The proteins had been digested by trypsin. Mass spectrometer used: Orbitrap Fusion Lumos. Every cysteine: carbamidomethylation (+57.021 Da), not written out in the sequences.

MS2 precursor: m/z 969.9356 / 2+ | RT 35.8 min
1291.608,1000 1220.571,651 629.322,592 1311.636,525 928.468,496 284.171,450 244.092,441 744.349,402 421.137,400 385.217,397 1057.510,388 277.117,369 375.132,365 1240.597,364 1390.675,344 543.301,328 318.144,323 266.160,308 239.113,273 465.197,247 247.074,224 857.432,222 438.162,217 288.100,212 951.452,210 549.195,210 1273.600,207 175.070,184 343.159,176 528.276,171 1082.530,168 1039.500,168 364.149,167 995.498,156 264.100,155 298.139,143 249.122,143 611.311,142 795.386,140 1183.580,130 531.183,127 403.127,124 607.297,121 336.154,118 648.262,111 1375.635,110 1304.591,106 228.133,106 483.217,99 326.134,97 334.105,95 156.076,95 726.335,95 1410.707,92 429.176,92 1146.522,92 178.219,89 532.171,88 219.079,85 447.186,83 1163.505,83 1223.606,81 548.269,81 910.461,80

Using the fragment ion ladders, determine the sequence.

Neutral precursor mass: 1937.857 Da, from m/z 969.9356 at charge 2+.

y-ion ladder, read starting at the C-terminus, from H2O plus a proton (19.018):
y2 284.171: +265.153 = maybe H + K; order not shown
y3 385.217: +101.046 = T
y4 528.276: +143.059 = E(+14.02)
y5 629.322: +101.046 = T
y6 744.349: +115.027 = D
y7 857.432: +113.083 = L/I
y8 928.468: +71.036 = A
y9 1057.510: +129.042 = E
y10 1220.571: +163.061 = Y
y11 1291.608: +71.037 = A
y12 1390.675: +99.067 = V
Delta (MH+ - last y): 548.19 = an open gap

b ions read from the N-terminal end; the starting point is a proton (1.007):
b2 175.070: +174.063 = perhaps S + S
b4 421.137: +246.067 = maybe D + M; order not shown
b5 549.195: +128.058 = Q
b6 648.262: +99.067 = V

The steps fix <gap 174.063><gap 246.067>QVAYEALDTE(me)T<gap 265.153>, where a mass stands for residues that they leave open. Any L could be I.

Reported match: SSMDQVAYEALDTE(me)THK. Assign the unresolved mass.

- SS: calculated 174.064, observed 174.063
- MD: calculated 246.067, observed 246.067
- HK: calculated 265.154, observed 265.153
The peptide's calculated mass is 1937.868 Da.

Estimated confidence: probable
Peak identities: b2 175.070, SM internal 219.079, QV internal 228.133, TH internal 239.113, DQ internal 244.092, MD internal 247.074, y2-18 266.160, y2 284.171, b3-18 288.100, SMD internal 334.105, DQV internal 343.159, AYE internal 364.149, MDQ internal 375.132, y3 385.217, b4-18 403.127, b4 421.137, TE(me)TH internal 483.217, y4 528.276, b5-18 531.183, b5-17 532.171, b5 549.195, y5-18 611.311, y5 629.322, b6 648.262, y6-18 726.335, y6 744.349, y7 857.432, y8-18 910.461, y8 928.468, y9-18 1039.500, y9 1057.510, y10 1220.571, y11-18 1273.600, y11 1291.608, y12 1390.675